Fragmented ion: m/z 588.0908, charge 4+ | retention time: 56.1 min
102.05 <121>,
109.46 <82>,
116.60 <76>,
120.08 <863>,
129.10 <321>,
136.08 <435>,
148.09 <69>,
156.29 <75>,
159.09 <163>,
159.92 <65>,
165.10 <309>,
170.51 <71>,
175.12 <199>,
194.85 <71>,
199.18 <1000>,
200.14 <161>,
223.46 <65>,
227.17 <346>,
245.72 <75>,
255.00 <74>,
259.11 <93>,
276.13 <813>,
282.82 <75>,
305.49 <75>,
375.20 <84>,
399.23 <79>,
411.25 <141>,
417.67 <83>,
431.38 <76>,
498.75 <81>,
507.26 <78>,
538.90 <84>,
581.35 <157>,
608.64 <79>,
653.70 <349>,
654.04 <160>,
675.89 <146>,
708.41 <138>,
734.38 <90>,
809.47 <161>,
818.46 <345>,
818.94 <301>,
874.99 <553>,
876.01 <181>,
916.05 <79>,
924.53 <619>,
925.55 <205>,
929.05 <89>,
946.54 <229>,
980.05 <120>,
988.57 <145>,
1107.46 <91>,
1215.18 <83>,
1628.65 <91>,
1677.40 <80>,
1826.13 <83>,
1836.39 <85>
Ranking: {"LIFQVLDAVKYLHDLGIVHR": "99%"}
Modifications: none
Molecular formula: C111H177N29O27
Calculated monoisotopic mass: 2348.3369 Da
Precursor error: -1.2 ppm
Explained intensity: 61%
Cleavages seen: 11 of 19
From protein: Calcium/calmodulin-dependent protein kinase type 1 (CAMK1, Q14012)
Precursor neutral mass: 2348.334 Da
Order taken from the database: D7-V9, K10-L12, D14-L15, G16-I17, V18-H19
Explained peaks:
102.05 <121> = ?,
109.46 <82> = ?,
116.60 <76> = ?,
120.08 <863> = Imm-F,
129.10 <321> = ?,
136.08 <435> = Imm-Y,
148.09 <69> = ?,
156.29 <75> = ?,
159.09 <163> = ?,
159.92 <65> = ?,
165.10 <309> = ?,
170.51 <71> = ?,
175.12 <199> = y1,
194.85 <71> = ?,
199.18 <1000> = a2,
200.14 <161> = ?,
223.46 <65> = ?,
227.17 <346> = b2,
245.72 <75> = ?,
255.00 <74> = ?,
259.11 <93> = ?,
276.13 <813> = FQ internal,
282.82 <75> = ?,
305.49 <75> = ?,
375.20 <84> = FQV internal,
399.23 <79> = VLDA internal,
411.25 <141> = y3,
417.67 <83> = ?,
431.38 <76> = ?,
498.75 <81> = ?,
507.26 <78> = ?,
538.90 <84> = ?,
581.35 <157> = y5,
608.64 <79> = ?,
653.70 <349> = ?,
654.04 <160> = ?,
675.89 <146> = y11^2+,
708.41 <138> = y18^3+,
734.38 <90> = ?,
809.47 <161> = y7,
818.46 <345> = y14^2+,
818.94 <301> = ?,
874.99 <553> = y15^2+,
876.01 <181> = b15-H2O^2+,
916.05 <79> = ?,
924.53 <619> = y16^2+,
925.55 <205> = ?,
929.05 <89> = ?,
946.54 <229> = y8,
980.05 <120> = y17-NH3^2+,
988.57 <145> = y17^2+,
1107.46 <91> = ?,
1215.18 <83> = ?,
1628.65 <91> = ?,
1677.40 <80> = ?,
1826.13 <83> = ?,
1836.39 <85> = ?

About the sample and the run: The sample was taken from Homo sapiens. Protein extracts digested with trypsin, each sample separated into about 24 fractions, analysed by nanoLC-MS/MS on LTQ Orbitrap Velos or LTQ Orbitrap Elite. Proteins were subjected to digestion with trypsin. The method of fragmentation was HCD.